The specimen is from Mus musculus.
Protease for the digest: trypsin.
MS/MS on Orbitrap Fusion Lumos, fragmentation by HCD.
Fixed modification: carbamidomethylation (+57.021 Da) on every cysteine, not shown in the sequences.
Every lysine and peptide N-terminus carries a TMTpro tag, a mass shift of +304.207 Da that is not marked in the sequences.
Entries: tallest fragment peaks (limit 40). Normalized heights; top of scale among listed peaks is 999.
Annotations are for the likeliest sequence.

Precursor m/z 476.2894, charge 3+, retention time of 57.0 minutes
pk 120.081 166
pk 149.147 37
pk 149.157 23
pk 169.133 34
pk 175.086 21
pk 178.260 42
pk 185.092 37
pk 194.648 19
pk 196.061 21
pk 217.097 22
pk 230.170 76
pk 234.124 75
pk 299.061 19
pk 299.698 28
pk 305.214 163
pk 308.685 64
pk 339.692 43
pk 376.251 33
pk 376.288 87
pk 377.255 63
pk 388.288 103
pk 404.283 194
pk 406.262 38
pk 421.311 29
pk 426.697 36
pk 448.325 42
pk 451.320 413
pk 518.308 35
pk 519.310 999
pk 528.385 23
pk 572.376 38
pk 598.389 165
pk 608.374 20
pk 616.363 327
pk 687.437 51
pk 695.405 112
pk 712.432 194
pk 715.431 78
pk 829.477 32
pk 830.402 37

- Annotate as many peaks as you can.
  imm. F 120.081
y2^2 299.698
intact tag 305.214
a1 376.288
b1 404.283
y1 451.320
b2 519.310
y2 598.389
b3 616.363
a4 687.437
y3-NH3 695.405
y3 712.432
b4 715.431
b5 829.477

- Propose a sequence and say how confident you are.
  VDPVNFK
Assignment confidence: 0.99

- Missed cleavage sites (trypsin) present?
  No missed sites.

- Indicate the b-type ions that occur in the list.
  b1, b2, b3, b4 and b5.

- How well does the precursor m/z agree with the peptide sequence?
  By calculation the m/z is 476.2898, which means an error of -0.9 ppm.